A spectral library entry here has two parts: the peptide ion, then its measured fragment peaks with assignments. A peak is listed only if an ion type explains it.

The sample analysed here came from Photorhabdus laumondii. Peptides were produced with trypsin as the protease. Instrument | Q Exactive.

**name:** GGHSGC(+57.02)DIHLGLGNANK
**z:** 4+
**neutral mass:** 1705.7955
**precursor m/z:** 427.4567
129.103: 49 [y1-H2O]
130.087: 10 [y1-NH3]
147.113: 17 [y1]
172.072: 8 [GN internal]
186.088: 7 [NA internal]
234.099: 6 [b3-H2O]
243.620: 4 [y5-NH3++]
244.130: 11 [y2-NH3]
251.150: 13 [IH internal]
252.109: 19 [b3]
261.156: 21 [y2]
332.193: 27 [y3]
339.142: 11 [b4]
366.177: 7 [DIH internal]
396.162: 4 [b5]
429.210: 13 [y4-NH3]
446.236: 17 [y4]
452.180: 9 [b9-H2O++]
453.745: 6 [y9-NH3++]
461.186: 61 [b9++]
462.256: 5 [y9++]
486.231: 27 [y5-NH3]
503.258: 21 [y5]
508.722: 5 [b10-H2O++]
517.728: 17 [b10++]
537.231: 11 [b11-H2O++]
546.238: 100 [b11++]
576.311: 6 [y11++]
602.780: 8 [b12++]
631.291: 12 [b13++]
671.219: 19 [b7]
673.363: 5 [y7]
756.308: 8 [a8]
769.419: 5 [y8-NH3]
784.304: 29 [b8]
921.364: 5 [b9]
//
Reliability: firm, 99%

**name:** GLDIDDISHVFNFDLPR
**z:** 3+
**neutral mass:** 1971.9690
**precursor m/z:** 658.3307
143.118: 100 [a2]
171.113: 37 [b2]
175.119: 9 [y1]
201.124: 33 [IS internal]
225.099: 8 [SH internal]
229.119: 14 [LD internal]
237.136: 4 [HV internal]
255.145: 6 [y2-NH3]
272.172: 13 [y2]
286.140: 38 [b3]
324.167: 5 [SHV internal]
344.146: 10 [DID internal]
385.256: 32 [y3]
459.172: 13 [DIDD internal]
500.283: 7 [y4]
572.799: 16 [y9++]
616.315: 14 [y10++]
647.353: 8 [y5]
672.857: 7 [y11++]
730.371: 13 [y12++]
761.396: 16 [y6]
779.370: 5 [y13-NH3++]
787.885: 32 [y13++]
844.427: 15 [y14++]
892.939: 3 [y15-H2O++]
893.432: 7 [y15-NH3++]
901.940: 41 [y15++]
908.464: 51 [y7]
1007.532: 29 [y8]
1144.592: 14 [y9]
1231.625: 21 [y10]
//
Reliability: firm, 99%

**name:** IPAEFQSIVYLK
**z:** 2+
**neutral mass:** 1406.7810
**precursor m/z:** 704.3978
120.081: 42 [immonium F]
129.103: 31 [y1-H2O]
130.086: 14 [y1-NH3]
136.076: 37 [immonium Y]
147.113: 46 [y1]
183.150: 24 [a2]
211.144: 30 [b2]
260.198: 23 [y2]
423.259: 36 [y3]
522.328: 16 [y4]
647.857: 100 [y11++]
695.389: 13 [precursor-H2O++]
722.445: 23 [y6]
850.504: 17 [y7]
997.576: 31 [y8]
1126.622: 32 [y9]
1197.657: 46 [y10]
//
Reliability: firm, 99%